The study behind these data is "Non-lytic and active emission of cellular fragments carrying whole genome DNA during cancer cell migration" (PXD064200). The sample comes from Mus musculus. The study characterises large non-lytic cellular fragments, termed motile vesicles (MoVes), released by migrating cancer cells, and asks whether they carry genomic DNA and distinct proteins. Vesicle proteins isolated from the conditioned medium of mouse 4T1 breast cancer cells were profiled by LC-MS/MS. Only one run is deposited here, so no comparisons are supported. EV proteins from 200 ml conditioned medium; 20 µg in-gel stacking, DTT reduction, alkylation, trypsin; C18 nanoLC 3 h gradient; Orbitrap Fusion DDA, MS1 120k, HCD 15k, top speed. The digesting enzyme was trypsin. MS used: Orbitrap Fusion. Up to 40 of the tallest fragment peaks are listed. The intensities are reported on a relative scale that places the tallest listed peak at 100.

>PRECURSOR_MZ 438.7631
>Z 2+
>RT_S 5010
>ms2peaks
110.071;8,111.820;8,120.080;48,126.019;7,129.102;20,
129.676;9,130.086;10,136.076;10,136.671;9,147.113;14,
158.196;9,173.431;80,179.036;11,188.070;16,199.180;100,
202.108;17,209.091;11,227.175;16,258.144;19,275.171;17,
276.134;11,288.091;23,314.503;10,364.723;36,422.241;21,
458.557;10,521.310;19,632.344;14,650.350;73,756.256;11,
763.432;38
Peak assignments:
y1 147.113
y2 275.171
y3 422.241
y4 521.310
y5 650.350
y6 763.432
b2 227.175
y1-18 129.102
y1-17 130.086
y2-17 258.144
y5-18 632.344
a2 199.180
int. FQ 276.134
imm(F) 120.080
Interpretation: ILEVFQK, 99%
Chemical formula: C42H69N9O11; Explained intensity: 60%; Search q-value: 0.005; From protein: FAT atypical cadherin 1 (Fat1, A0A1L1SQU7); Location: 3755-3761; Taxon: Mus musculus